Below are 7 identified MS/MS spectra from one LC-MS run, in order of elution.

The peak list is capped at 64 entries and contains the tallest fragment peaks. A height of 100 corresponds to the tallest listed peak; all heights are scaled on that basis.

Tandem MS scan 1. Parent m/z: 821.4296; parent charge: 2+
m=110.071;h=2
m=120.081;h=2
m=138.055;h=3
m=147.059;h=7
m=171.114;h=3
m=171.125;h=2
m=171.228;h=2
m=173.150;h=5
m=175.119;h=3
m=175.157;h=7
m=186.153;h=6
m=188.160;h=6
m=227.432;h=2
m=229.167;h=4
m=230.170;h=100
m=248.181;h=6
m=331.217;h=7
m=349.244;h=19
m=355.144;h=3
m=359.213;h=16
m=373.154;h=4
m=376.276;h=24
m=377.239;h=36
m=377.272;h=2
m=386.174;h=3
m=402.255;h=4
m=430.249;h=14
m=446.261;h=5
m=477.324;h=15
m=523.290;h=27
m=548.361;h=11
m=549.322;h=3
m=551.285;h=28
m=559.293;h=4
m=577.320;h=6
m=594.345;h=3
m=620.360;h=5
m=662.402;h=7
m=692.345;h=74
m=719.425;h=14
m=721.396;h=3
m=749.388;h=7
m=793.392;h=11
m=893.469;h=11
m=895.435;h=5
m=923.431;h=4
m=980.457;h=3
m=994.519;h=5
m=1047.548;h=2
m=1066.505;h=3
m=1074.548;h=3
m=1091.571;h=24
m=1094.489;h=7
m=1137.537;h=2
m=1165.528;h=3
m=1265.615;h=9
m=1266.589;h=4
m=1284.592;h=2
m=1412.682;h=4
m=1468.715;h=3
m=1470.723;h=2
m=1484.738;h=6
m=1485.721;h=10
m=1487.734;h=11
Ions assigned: 376.276: y1 +K[+229.1629], 477.324: y2 +T, 548.361: y3 +A, 662.402: y4 +N, 719.425: y5 +G, 893.469: y6 +C[+71.0371], 994.519: y7 +T, 1091.571: y8 +P, 1265.615: y9 +C[+71.0371], 377.239: b1 +[+229.1629]-F, 551.285: b2 +C[+71.0371], 749.388: b4 +PT, 923.431: b5 +C[+71.0371], 980.457: b6 +G, 1094.489: b7 +N, 1165.528: b8 +A, 1266.589: b9 +T, 1074.548: y8-NH3, 349.244: a1, 523.290: a2, 895.435: a5, 1066.505: a7, 1137.537: a8, 355.144: internal C[+71.0371]PT-H2O, 373.154: internal C[+71.0371]PT, 120.081: F immonium, 230.170: tag ion
Likeliest peptide: [+229.1629]-FC[+71.0371]PTC[+71.0371]GNATK[+229.1629]
Match probability: 90%
Other possibilities: none
Organism: Homo sapiens

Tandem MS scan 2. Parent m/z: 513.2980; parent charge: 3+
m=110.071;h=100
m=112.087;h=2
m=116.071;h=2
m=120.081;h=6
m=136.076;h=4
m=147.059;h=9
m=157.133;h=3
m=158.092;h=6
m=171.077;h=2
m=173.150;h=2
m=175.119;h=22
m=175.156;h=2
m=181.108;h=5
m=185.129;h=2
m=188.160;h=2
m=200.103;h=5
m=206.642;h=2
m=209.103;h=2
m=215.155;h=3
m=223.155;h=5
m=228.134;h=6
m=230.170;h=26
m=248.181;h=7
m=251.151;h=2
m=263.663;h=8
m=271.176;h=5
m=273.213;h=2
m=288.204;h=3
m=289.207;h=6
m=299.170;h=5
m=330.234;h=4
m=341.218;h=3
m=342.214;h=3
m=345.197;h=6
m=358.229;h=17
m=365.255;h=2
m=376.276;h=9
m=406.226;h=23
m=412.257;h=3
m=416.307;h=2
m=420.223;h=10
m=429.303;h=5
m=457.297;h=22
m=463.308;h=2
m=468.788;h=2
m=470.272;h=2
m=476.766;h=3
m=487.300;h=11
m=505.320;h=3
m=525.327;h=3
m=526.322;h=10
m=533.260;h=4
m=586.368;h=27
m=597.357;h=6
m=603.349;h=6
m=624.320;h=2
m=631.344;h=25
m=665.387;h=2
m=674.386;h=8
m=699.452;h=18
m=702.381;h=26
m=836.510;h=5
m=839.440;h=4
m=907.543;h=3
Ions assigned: 175.119: y1 +R, 288.204: y2 +I, 487.300: y4 +QA, 586.368: y5 +V, 699.452: y6 +I, 836.510: y7 +H, 907.543: y8 +A, 358.229: b1 +[+229.1629]-Q, 457.297: b2 +V, 631.344: b3 +C[+71.0371], 702.381: b4 +A, 839.440: b5 +H, 420.223: b5 2+, 476.766: b6 2+ +I, 158.092: y1-NH3, 271.176: y2-NH3, 342.214: y3-NH3, 470.272: y4-NH3, 330.234: a1, 429.303: a2, 603.349: a3, 674.386: a4, 157.133: internal AI-CO, 181.108: internal AH-CO, 185.129: internal AI, 200.103: internal QA, 209.103: internal AH, 223.155: internal HI-CO, 228.134: internal VQ, 251.151: internal HI, 299.170: internal VQA, 341.218: internal IVQ, 412.257: internal IVQA, 110.071: H immonium, 112.087: R-NH3 immonium, 230.170: tag ion
Likeliest peptide: [+229.1629]-QVC[+71.0371]AHIVQAIR
Match probability: 90%
Other possibilities: none
Organism: Homo sapiens

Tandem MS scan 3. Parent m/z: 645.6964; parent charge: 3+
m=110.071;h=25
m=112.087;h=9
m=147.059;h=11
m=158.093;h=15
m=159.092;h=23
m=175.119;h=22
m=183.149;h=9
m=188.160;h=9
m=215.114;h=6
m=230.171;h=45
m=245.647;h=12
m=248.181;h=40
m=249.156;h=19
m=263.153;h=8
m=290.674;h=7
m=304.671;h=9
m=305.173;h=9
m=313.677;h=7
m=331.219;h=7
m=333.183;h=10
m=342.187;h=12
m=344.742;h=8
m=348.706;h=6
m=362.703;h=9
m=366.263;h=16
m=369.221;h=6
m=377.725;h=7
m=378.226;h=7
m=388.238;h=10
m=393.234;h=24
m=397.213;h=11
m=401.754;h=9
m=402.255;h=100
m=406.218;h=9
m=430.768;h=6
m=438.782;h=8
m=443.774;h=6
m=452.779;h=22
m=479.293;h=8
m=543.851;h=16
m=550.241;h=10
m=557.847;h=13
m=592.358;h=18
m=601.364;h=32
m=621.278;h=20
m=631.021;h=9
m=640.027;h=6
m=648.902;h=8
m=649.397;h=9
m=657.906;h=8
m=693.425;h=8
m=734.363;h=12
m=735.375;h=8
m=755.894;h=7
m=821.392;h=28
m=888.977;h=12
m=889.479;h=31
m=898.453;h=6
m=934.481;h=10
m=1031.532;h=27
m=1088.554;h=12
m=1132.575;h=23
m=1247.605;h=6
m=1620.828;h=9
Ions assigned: 175.119: y1 +R, 550.241: y5, 621.278: y6 +A, 734.363: y7 +L, 821.392: y8 +S, 934.481: y9 +L, 1031.532: y10 +P, 1132.575: y11 +T, 1247.605: y12 +D, 331.219: b1 +[+229.1629]-T, 344.742: b2 2+ +K[+229.1629], 402.255: b3 2+ +D, 452.779: b4 2+ +T, 557.847: b6 2+ +PL, 601.364: b7 2+ +S, 657.906: b8 2+ +L, 693.425: b9 2+ +A, 158.093: y1-NH3, 215.114: y2-NH3, 443.774: b4-H2O 2+, 592.358: b7-H2O 2+, 648.902: b8-H2O 2+, 649.397: b8-NH3 2+, 640.027: prec-NH3 3+, 112.087: R-NH3 immonium, 230.171: tag ion
Likeliest peptide: [+229.1629]-TK[+229.1629]DTPLSLAC[+71.0371]SGGR
Match probability: 90%
Other possibilities: none

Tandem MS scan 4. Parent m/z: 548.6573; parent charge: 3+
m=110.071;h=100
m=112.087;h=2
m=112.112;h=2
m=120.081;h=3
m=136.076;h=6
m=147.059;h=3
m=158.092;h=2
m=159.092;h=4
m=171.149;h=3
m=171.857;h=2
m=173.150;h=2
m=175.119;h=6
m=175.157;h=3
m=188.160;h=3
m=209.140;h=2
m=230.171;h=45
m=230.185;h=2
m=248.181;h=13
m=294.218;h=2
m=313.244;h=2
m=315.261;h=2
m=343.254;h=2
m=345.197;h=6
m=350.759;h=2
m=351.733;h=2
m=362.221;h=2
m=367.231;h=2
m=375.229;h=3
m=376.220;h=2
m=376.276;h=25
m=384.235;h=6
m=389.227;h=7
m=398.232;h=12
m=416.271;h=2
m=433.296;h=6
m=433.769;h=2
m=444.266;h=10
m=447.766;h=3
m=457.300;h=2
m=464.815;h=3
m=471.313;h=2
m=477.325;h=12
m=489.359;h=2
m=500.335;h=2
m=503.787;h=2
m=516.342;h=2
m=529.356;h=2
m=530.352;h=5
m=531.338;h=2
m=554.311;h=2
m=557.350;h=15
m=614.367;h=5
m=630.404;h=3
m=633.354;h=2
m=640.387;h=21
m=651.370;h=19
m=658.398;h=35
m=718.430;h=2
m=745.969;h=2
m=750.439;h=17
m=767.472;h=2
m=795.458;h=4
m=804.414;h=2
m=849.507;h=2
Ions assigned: 376.276: y1 +K[+229.1629], 477.325: y2 +T, 651.370: y3 +C[+71.0371], 750.439: y4 +V, 849.507: y5 +V, 345.197: b1 +[+229.1629]-D, 444.266: b2 +V, 557.350: b3 +I, 658.398: b4 +T, 795.458: b5 +H, 398.232: b5 2+, 447.766: b6 2+ +V, 633.354: y3-H2O, 640.387: b4-H2O, 389.227: b5-H2O 2+, 416.271: a2, 529.356: a3, 630.404: a4, 110.071: H immonium, 230.171: tag ion
Likeliest peptide: [+229.1629]-DVITHVVC[+71.0371]TK[+229.1629]
Match probability: 90%
Other possibilities: none
Organism: Homo sapiens

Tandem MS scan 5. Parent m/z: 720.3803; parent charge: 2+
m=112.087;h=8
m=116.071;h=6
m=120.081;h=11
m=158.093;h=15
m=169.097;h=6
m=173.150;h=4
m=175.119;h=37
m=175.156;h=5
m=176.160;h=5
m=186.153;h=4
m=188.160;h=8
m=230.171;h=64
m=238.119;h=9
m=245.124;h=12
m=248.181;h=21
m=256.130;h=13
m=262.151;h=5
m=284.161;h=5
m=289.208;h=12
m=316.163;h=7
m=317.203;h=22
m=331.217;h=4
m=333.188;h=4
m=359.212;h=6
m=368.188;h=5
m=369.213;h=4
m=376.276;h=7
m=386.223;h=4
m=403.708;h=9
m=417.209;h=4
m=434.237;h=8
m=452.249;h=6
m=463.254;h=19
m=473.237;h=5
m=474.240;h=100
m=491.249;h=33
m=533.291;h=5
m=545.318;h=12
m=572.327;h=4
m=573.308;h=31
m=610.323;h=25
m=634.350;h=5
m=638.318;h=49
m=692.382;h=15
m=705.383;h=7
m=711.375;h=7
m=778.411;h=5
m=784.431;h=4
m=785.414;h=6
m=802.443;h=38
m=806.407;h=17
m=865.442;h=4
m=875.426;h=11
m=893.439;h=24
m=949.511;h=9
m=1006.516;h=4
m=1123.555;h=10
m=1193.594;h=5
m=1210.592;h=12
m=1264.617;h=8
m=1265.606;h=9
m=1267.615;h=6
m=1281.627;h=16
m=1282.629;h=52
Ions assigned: 175.119: y1 +R, 262.151: y2 +S, 333.188: y3 +A, 434.237: y4 +T, 634.350: y6 +SL, 705.383: y7 +A, 802.443: y8 +P, 949.511: y9 +F, 1123.555: y10 +C[+71.0371], 317.203: b1 +[+229.1629]-S, 491.249: b2 +C[+71.0371], 638.318: b3 +F, 806.407: b5 +PA, 893.439: b6 +S, 1006.516: b7 +L, 158.093: y1-NH3, 245.124: y2-NH3, 316.163: y3-NH3, 417.209: y4-NH3, 784.431: y8-H2O, 785.414: y8-NH3, 473.237: b2-H2O, 875.426: b6-H2O, 289.208: a1, 463.254: a2, 610.323: a3, 778.411: a5, 865.442: a6, 711.375: prec-H2O 2+, 169.097: internal PA, 238.119: internal PAS-H2O, 256.130: internal PAS, 369.213: internal PASL, 112.087: R-NH3 immonium, 120.081: F immonium, 230.171: tag ion
Likeliest peptide: [+229.1629]-SC[+71.0371]FPASLTASR
Match probability: 90%
Other possibilities: none
Organism: Homo sapiens

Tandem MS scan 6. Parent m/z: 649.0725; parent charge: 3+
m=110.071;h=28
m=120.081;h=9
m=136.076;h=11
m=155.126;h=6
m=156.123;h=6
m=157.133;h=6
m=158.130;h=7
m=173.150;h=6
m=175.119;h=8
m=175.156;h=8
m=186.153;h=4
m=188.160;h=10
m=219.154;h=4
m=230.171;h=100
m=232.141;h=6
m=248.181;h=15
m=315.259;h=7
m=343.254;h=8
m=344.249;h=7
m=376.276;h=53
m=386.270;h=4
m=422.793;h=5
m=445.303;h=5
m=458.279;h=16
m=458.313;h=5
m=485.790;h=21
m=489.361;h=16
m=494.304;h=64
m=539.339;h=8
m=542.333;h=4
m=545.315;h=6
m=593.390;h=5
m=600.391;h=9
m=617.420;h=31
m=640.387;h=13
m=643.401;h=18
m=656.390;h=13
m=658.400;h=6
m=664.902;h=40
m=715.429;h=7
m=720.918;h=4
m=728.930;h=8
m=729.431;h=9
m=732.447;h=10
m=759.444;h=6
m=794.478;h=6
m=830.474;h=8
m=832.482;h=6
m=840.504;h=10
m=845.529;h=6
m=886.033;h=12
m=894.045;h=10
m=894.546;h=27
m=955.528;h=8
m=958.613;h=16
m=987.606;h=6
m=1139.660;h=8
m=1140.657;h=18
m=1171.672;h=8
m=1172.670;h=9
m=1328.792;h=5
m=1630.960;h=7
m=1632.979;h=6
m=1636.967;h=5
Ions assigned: 376.276: y1 +K[TMT6plex], 489.361: y2 +L, 617.420: y3 +Q, 732.447: y4 +D, 845.529: y5 +L, 958.613: y6 +L, 386.270: b1 +[TMT6plex]-R, 987.606: b4 +K[TMT6plex]ED, 494.304: b4 2+, 1328.792: b7 +LLD, 664.902: b7 2+, 728.930: b8 2+ +Q, 600.391: y3-NH3, 485.790: b4-NH3 2+, 542.333: b5-NH3 2+, 656.390: b7-NH3 2+, 643.401: prec-NH3 3+, 230.171: tag ion, 729.431: b8 2+ iso1
Likeliest peptide: [TMT6plex]-RK[TMT6plex]EDLLDQLK[TMT6plex]
Match probability: 99%
Other possibilities: none
Matched intensity: 53%
Bond coverage: 7 of 9
Organism: Homo sapiens
Likely interfering peptide: [TMT6plex]-LDSLTYK[TMT6plex] (2+), giving 458.279: b2, 539.339: y2, 545.315: b3, 640.387: y3, 658.400: b4, 759.444: b5, 840.504: y5, 955.528: y6

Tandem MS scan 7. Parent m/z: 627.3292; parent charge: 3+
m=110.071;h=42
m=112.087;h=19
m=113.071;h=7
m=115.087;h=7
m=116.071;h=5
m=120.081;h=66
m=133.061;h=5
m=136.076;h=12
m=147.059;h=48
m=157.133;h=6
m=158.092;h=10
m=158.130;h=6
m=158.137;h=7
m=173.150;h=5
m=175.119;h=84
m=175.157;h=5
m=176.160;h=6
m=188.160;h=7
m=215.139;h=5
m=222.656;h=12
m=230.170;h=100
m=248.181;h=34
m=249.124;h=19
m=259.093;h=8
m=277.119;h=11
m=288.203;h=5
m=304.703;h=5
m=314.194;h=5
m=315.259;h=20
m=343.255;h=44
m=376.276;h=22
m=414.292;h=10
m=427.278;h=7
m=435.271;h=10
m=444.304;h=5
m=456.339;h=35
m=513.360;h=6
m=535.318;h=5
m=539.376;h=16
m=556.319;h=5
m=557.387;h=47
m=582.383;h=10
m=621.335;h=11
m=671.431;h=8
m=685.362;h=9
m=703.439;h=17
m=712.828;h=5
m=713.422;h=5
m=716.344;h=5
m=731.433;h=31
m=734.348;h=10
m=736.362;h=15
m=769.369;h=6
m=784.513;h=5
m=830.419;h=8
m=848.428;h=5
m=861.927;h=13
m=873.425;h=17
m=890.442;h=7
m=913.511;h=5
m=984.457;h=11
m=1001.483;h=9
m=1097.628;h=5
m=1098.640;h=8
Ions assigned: 175.119: y1 +R, 444.304: y3 +IR, 222.656: y3 2+, 712.828: y11 2+, 769.369: y12 2+ +L, 343.255: b1 +[+229.1629]-I, 456.339: b2 +L, 557.387: b3 +T, 731.433: b4 +C[+71.0371], 158.092: y1-NH3, 314.194: y2-NH3, 427.278: y3-NH3, 556.319: y4-NH3, 685.362: y5-NH3, 873.425: y7-NH3, 1001.483: y8-NH3, 539.376: b3-H2O, 713.422: b4-H2O, 315.259: a1, 703.439: a4, 112.087: R-NH3 immonium, 230.170: tag ion
Likeliest peptide: [+229.1629]-ILTC[+71.0371]MQGMEEIRR
Match probability: 90%
Other possibilities: none
Organism: Homo sapiens

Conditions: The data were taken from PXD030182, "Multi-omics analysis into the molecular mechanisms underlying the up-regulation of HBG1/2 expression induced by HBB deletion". This one is from Homo sapiens. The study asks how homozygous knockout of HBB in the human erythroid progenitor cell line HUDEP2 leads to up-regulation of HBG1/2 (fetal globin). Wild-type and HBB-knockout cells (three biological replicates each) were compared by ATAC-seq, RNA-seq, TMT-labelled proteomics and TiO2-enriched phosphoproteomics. Recorded for this sample: strain: HUDEP2; material: cells; mixed conditions: wild type and HBB knockout. The proteins were cleaved with trypsin. Setup: LTQ Orbitrap, HCD.